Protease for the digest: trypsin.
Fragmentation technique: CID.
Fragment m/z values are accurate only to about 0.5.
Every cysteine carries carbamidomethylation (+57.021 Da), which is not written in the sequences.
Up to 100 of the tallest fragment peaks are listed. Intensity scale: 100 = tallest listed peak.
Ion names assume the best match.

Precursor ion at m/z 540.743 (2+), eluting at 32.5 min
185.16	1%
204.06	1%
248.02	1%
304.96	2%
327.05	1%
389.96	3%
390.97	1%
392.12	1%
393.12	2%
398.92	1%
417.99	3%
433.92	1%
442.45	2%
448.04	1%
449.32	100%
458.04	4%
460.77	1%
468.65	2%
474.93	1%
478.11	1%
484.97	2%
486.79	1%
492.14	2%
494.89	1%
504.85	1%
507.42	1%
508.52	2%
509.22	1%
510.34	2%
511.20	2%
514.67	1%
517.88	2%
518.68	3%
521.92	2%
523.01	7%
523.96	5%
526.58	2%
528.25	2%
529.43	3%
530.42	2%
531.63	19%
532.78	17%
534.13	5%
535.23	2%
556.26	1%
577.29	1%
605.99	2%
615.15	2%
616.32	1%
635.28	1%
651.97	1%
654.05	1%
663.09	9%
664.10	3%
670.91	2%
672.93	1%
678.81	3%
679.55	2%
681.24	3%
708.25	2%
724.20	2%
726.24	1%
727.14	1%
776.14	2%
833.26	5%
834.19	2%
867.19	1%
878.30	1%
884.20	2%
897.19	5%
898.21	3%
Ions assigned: y6+ at 663.09; y8+ +GL at 833.26; b3+ +CSG at 304.96; b4+ +L at 417.99; a6+ at 534.13; parent-H2O++ at 531.63; y6+ isotope at 664.10; y8+ isotope at 834.19
Possible peptides:
  CSGLGSEWGK (fairly high, 90%)
Modified residues: only the fixed ones
Chemical formula: C45H69N13O16S
Bond coverage: 3 of 9
Neutral mass: 1079.471 Da
Order not fixed by the main ion series: C1-S2, G5-K10